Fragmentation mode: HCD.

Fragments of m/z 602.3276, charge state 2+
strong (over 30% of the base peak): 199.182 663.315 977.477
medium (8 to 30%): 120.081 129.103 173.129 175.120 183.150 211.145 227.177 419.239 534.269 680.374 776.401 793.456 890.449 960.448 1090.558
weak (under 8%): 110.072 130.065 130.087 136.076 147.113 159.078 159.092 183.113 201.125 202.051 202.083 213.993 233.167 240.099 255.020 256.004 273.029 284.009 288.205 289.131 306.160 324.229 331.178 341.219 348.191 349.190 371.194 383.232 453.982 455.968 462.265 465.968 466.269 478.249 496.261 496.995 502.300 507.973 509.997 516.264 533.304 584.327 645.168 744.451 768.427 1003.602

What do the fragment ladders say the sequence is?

With m/z 602.3276 and charge 2+, the precursor has a neutral mass of 1202.641 Da.

y ladder (C-terminus first), start = water + proton (19.018):
y1 175.120: +156.102 = R
y2 306.160: +131.040 = M
y4 534.269: +228.109 = a gap (could be D + L/I, or E + V, or M + P, in either order)
y5 663.315: +129.046 = E
y6 776.401: +113.086 = L/I
y7 890.449: +114.048 = N
y8 977.477: +87.028 = S
y9 1090.558: +113.081 = L/I
From the end of the y ladder to the whole peptide (MH+): 113.09 = L/I

These singly charged ions give only part of the sequence: LLSNLE[gap 228.109]MR. Leu and Ile weigh the same, so both are written L.

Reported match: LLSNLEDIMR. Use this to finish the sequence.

DI accounts for the 228.109 gap (calc. 228.111).
The whole peptide comes to 1202.633 Da, against 1202.641 measured.

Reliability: 99%
Fragment annotation: y1 at 175.12 | y2 at 306.16 | y4 at 534.27 | y5 at 663.32 | y6 at 776.40 | y7 at 890.45 | y8 at 977.48 | y9 at 1090.56 | b2 at 227.18 | y2-NH3 at 289.13 | y4-H2O at 516.26 | y8-NH3 at 960.45 | a2 at 199.18 | internal-LS-CO at 173.13 | internal-LS-H2O at 183.11 | internal-LS at 201.13 | internal-SN at 202.08